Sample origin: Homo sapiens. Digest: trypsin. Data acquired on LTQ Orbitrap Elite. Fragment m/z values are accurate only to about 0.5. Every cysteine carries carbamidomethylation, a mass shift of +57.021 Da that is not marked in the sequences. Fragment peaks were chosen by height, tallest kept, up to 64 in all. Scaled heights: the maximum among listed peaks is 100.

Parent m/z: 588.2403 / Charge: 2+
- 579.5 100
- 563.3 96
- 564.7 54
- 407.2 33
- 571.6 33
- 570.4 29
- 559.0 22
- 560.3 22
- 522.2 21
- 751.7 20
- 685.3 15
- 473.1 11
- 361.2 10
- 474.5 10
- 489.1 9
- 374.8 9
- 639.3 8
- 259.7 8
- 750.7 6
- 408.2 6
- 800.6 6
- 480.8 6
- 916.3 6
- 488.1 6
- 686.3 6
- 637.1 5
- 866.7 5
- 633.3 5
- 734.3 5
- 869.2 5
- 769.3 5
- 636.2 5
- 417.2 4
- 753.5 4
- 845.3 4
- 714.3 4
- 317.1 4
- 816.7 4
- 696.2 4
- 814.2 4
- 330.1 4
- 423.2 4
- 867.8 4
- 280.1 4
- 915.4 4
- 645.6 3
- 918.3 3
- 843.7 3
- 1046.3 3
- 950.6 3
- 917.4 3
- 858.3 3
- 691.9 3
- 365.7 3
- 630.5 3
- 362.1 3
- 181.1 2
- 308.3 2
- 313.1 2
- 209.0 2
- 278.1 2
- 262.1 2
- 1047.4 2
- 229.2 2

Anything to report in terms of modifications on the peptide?
Yes. To be listed: a heavy SILAC label on R9.

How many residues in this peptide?
Number of residues: 9.

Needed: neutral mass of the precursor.
By the relation M = (m/z − 1.00728) × 2, M is 1174.466 Da.

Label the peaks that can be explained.
181.1  y1
313.1  b3-H2O
407.2  y3
408.2  y3 13C
473.1  b4-H2O
522.2  y4
579.5  prec-H2O(2+)
636.2  b5-H2O
637.1  b5-NH3
685.3  y5
686.3  y5 13C
769.3  b6
845.3  y6
1046.3  y8
1047.4  y8 13C

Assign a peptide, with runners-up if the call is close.
- ESNCYDPER(+6): confident, 99%